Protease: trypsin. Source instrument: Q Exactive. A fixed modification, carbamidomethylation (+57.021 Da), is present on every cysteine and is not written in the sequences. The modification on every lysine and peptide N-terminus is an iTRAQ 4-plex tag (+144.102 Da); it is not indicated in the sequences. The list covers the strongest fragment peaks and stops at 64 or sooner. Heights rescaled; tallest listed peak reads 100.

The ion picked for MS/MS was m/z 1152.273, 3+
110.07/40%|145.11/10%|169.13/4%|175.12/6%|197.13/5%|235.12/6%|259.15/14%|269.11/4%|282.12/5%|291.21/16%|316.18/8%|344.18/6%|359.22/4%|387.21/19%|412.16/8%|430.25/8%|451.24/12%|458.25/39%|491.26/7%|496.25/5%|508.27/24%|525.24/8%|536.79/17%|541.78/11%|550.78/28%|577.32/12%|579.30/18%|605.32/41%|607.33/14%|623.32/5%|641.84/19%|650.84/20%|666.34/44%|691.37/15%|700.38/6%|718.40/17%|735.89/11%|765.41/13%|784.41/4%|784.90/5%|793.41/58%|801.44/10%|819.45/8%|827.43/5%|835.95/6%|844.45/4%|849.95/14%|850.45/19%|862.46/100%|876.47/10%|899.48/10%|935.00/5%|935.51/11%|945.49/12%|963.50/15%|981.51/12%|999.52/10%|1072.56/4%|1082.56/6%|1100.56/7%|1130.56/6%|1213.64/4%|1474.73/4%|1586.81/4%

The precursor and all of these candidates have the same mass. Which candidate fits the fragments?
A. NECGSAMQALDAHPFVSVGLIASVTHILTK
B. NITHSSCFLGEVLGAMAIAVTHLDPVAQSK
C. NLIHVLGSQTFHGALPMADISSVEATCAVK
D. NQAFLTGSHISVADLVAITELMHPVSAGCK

Best fit: D
Ion matches (b and y): 2 for A, 3 for B, 2 for C and 30 for D.

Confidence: secure, 99%
Ions assigned:
* 291.21 = y1
* 451.24 = y2
* 508.27 = y3
* 579.30 = y4
* 666.34 = y5
* 765.41 = y6
* 862.46 = y7
* 999.52 = y8
* 1130.56 = y9
* 1586.81 = y13
* 935.51 = y16²⁺
* 259.15 = b1
* 387.21 = b2
* 458.25 = b3
* 605.32 = b4
* 718.40 = b5
* 819.45 = b6
* 876.47 = b7
* 963.50 = b8
* 1100.56 = b9
* 550.78 = b9²⁺
* 1213.64 = b10
* 607.33 = b10²⁺
* 650.84 = b11²⁺
* 700.38 = b12²⁺
* 735.89 = b13²⁺
* 793.41 = b14²⁺
* 849.95 = b15²⁺
* 899.48 = b16²⁺
* 935.00 = b17²⁺
* 844.45 = y7-H2O
* 981.51 = y8-H2O
* 491.26 = y8-H2O²⁺
* 801.44 = b6-H2O
* 945.49 = b8-H2O
* 1082.56 = b9-H2O
* 541.78 = b9-H2O²⁺
* 641.84 = b11-H2O²⁺
* 691.37 = b12-H2O²⁺
* 784.41 = b14-H2O²⁺
* 784.90 = b14-NH3²⁺
* 359.22 = a2
* 430.25 = a3
* 577.32 = a4
* 1072.56 = a9
* 169.13 = internal PV-CO
* 197.13 = internal PV
* 235.12 = internal HP
* 269.11 = internal MH
* 282.12 = internal GSH
* 344.18 = internal ITE
* 110.07 = imm. H
* 145.11 = intact tag
* 850.45 = b15²⁺ iso1